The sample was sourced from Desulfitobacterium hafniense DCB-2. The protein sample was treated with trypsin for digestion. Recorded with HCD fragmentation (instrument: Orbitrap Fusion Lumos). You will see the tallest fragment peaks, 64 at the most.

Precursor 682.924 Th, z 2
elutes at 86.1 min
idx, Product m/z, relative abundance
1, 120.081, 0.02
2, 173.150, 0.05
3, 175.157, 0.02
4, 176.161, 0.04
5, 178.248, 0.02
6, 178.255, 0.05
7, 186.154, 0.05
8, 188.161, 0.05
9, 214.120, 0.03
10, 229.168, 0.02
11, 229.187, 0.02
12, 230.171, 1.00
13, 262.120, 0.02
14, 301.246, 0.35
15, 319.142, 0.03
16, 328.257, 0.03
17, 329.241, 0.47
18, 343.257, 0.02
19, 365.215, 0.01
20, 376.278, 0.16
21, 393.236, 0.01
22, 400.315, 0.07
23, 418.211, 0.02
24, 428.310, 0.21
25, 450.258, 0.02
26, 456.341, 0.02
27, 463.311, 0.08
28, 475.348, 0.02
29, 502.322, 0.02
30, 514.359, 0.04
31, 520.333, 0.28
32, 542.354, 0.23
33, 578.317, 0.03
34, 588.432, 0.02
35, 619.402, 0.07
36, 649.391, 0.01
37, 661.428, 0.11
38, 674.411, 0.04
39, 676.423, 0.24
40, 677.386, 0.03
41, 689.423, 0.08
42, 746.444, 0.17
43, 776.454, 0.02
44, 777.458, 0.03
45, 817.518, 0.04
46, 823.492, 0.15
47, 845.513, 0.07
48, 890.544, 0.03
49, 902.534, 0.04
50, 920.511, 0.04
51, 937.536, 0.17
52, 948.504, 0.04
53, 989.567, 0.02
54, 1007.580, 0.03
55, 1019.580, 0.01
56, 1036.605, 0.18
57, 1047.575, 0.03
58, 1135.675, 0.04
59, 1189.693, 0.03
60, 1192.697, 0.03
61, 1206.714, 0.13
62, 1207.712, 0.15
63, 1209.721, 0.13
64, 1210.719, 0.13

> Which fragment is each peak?
y1 376.28
y2 463.31
y3 520.33
y4 619.40
y5 676.42
y6 823.49
y7 937.54
y8 1036.61
b1 329.24
b2 428.31
b3 542.35
b4 689.42
b5 746.44
b6 845.51
b7 902.53
b8 989.57
y3-18 502.32
y7-17 920.51
y8-17 1019.58
a1 301.25
a2 400.32
a3 514.36
a4 661.43
a6 817.52
parent-17(2+) 674.41
int VN 214.12
int NF 262.12
int NFG 319.14
int VNFG 418.21
F immonium 120.08
whole tag 230.17

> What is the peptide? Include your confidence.
(+229.16)-VVNFGVGSK(+229.16) 0.99

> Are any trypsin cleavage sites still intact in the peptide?
None present.

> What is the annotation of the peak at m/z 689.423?
m/z 689.423 = b4; the first 4 residues (VVNF), charge 1+.

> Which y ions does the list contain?
y1, y2, y3, y4, y5, y6, y7 and y8.